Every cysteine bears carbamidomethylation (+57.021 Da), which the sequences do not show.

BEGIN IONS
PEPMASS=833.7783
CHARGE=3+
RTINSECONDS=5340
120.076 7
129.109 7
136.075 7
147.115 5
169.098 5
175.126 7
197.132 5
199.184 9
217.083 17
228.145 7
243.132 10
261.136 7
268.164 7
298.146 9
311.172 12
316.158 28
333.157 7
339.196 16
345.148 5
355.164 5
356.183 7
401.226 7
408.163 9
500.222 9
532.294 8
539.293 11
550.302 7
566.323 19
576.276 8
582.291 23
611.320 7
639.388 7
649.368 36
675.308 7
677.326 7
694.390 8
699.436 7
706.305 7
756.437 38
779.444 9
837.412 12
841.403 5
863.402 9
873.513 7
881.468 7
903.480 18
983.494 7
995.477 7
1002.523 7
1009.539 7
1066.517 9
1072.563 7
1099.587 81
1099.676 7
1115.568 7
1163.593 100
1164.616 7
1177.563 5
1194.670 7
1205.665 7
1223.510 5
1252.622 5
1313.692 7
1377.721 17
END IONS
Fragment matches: Imm-Y = 136.075 | b2 = 217.083 | int. GPI = 268.164 | int. PYM[+15.9949] = 408.163 | y11-CH4SO^2 = 550.302 | y11^2 = 582.291 | y8 = 756.437 | y9 = 903.480 | b9 = 1009.539 | y10 = 1066.517 | y11-CH4SO = 1099.587 | y11 = 1163.593 | b11-H2O = 1205.665 | y13 = 1377.721
ID: SEVLQPIQNLTIPYM[+15.9949]GPISGGLR
ID confidence: 90%
Alternatives: none close
Chemical formula: C111H183N29O34S
Theoretical neutral mass: 2498.3203 Da
Precursor error: -2.9 ppm
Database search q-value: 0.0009
Source protein: Uncharacterized protein lgals4 isoform X3 (lgals4, A0A9R0BDJ3)
Location: 2096-2118
Protein's organism: Cyprinus carpio
Neutral mass: 2498.313 Da
Order not shown by the fragments: S1-E2, V3-N9, T11-I12, G16-R23

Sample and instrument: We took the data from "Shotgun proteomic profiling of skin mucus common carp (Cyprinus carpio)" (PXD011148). Derived from Cyprinus carpio. Mucus solubilized in urea/thiourea/CHAPS lysis buffer, sonicated; 1D SDS-PAGE, silver staining, in-gel trypsin digestion; nano-LC on a 25 cm PepMap C18 column, TripleTOF 5600+ with IDA library runs and SWATH quantification. Experimental condition: material: skin mucus; treatment: Ichthyophthirius multifiliis exposure by cohabitation; time: 1 day post-exposure; group: exposed 1 day. The peptides come from proteins digested with trypsin. Instrument: TripleTOF 5600.